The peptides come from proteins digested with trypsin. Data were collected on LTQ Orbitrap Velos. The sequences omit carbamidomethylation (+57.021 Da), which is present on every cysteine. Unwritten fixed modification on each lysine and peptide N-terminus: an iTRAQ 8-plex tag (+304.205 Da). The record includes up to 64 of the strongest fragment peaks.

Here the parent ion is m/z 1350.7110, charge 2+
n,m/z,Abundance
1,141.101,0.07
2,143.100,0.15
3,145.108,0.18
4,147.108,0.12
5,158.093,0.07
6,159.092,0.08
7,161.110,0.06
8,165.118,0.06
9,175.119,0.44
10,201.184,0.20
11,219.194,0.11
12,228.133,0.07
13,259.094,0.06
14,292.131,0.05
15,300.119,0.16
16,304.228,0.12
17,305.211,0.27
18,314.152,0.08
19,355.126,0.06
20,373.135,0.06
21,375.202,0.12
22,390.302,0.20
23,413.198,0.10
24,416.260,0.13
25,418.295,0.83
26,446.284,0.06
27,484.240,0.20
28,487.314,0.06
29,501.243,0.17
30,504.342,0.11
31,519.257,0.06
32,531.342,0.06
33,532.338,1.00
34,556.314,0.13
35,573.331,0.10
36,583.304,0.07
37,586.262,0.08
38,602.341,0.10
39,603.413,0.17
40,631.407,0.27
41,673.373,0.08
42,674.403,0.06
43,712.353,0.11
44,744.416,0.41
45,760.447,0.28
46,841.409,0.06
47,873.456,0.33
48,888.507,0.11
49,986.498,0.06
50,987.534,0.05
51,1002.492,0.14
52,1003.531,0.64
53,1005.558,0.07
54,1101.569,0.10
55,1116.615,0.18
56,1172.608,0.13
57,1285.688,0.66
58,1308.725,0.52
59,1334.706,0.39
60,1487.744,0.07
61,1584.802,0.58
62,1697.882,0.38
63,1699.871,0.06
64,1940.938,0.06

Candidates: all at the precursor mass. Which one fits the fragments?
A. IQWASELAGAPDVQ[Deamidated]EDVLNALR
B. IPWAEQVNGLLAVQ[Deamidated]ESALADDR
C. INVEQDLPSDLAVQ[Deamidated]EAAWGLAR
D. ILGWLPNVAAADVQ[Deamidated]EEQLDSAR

C. Counting the matched b and y ions gives 2 for A, 2 for B, 20 for C and 2 for D.

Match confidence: 99%
Assignments:
y1-17	158.09
imm. W	159.09
y1	175.12
Q[Deamidated]E internal	259.09
PSD internal	300.12
whole tag	305.21
EQD-18 internal	355.13
EQD internal	373.14
a1	390.30
y4	416.26
b1	418.30
PSDLA internal	484.24
a2	504.34
b2	532.34
PSDLAV internal	583.30
y5	602.34
a3	603.41
b3	631.41
y6	673.37
y7	744.42
b4	760.45
y8	873.46
b5	888.51
b6-17	986.50
y9	1002.49
b6	1003.53
y10	1101.57
b7	1116.62
y11	1172.61
y12	1285.69
y14	1487.74
y15	1584.80
y16	1697.88